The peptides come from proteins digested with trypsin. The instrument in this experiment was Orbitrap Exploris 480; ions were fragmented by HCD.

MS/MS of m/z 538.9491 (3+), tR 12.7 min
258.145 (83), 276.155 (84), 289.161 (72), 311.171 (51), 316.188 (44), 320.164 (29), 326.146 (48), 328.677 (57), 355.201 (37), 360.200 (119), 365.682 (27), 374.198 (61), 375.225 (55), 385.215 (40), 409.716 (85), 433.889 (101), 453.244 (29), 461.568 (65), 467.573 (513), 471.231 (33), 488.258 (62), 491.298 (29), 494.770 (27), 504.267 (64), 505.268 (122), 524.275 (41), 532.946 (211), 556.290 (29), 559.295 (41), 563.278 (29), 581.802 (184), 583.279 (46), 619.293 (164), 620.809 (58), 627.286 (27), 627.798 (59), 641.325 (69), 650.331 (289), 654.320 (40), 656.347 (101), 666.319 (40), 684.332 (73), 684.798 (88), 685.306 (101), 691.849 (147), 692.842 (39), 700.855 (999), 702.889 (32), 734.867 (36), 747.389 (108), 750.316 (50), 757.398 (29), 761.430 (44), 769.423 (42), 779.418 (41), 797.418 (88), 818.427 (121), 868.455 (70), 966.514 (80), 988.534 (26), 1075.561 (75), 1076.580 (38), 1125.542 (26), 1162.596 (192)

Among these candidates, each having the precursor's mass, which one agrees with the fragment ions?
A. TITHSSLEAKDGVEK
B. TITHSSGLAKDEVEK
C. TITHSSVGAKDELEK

TITHSSGLAKDEVEK, candidate B. The b and y ion matches total 14 for A, 24 for B and 12 for C.

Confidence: 0.99
Matched peaks: y2-H2O = 258.145; y2 = 276.155; b3 = 316.188; THS internal = 326.146; y6-NH3 2+ = 365.682; y6 2+ = 374.198; y3 = 375.225; y7 2+ = 409.716; y12 3+ = 433.889; b4 = 453.244; y13 3+ = 467.573; y9 2+ = 494.770; y4 = 504.267; y14 3+ = 505.268; parent-H2O 3+ = 532.946; b11 2+ = 556.290; y11 2+ = 581.802; y5 = 619.293; b12 2+ = 620.809; y12-H2O 2+ = 641.325; y12 2+ = 650.331; b7-H2O = 666.319; b7 = 684.332; y13-H2O 2+ = 691.849; y13 2+ = 700.855; b14 2+ = 734.867; y6 = 747.389; y14 2+ = 757.398; a8 = 769.423; b8 = 797.418; y7 = 818.427; b9 = 868.455; y9 = 988.534; y10 = 1075.561; y11 = 1162.596